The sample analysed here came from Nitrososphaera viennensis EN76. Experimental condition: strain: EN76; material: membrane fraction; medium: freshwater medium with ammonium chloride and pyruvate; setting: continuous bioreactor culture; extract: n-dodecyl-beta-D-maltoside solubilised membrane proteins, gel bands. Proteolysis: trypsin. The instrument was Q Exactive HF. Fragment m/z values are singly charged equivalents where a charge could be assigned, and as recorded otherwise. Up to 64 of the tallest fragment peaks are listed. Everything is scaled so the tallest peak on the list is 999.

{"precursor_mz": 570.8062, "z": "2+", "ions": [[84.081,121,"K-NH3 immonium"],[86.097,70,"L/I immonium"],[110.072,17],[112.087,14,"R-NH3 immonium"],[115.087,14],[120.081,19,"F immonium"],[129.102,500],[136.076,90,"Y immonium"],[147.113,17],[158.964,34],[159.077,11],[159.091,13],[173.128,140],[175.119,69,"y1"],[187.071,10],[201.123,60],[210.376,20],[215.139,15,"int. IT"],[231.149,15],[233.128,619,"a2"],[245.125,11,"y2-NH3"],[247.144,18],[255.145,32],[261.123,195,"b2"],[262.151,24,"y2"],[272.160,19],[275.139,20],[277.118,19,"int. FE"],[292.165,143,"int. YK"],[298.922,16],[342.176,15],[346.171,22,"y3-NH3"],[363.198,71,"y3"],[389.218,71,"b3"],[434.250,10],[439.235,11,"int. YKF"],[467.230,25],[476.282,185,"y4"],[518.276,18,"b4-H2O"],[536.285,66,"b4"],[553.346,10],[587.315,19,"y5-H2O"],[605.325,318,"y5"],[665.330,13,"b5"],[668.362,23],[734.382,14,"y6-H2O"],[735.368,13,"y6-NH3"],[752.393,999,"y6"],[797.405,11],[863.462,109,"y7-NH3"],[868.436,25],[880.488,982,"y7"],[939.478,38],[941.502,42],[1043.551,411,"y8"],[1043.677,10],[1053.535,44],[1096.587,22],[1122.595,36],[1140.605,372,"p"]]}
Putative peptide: PYKFEITSR
Reliability: 99%
Modified residues: none | Formula: C53H81N13O15 | Error: +0.3 ppm | Cleavages seen: 8 of 8 | Protein: Putative heme-copper oxidase subunit II (coxB, A0A060HPG5) | Location: 72-80 | Measured neutral mass: 1139.598 Da | Peptide ends: one end was not made by the enzyme | Residues whose order the peaks leave open: none